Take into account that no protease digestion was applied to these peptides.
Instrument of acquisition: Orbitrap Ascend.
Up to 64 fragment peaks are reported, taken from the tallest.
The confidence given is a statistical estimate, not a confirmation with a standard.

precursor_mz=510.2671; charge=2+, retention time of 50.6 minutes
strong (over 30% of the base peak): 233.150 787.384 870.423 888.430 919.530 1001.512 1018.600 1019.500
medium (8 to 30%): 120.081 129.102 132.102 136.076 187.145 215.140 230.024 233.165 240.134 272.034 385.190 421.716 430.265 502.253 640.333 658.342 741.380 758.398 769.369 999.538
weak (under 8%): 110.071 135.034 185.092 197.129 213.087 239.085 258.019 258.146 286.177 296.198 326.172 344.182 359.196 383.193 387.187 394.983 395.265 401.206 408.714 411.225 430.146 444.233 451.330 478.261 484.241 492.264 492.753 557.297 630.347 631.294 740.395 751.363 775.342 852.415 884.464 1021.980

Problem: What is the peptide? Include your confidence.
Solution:
1) KEELGTETL (high, 99%)

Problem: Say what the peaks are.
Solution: 132.102 y1, 233.150 y2, 258.146 b2, 387.187 b3, 557.297 b5, 658.342 b6, 787.384 b7, 888.430 b8, 215.140 y2-H2O, 344.182 y3-H2O, 502.253 y5-H2O, 240.134 b2-H2O, 640.333 b6-H2O, 769.369 b7-H2O, 385.190 b7-H2O(2+), 870.423 b8-H2O, 359.196 a3, 630.347 a6, 401.206 internal ELGT

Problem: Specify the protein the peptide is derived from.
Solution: Copper-transporting ATPase 2 (ATP7B, P35670), residues 1080 to 1088.

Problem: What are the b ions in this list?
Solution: b2, b3, b5, b6, b7 and b8.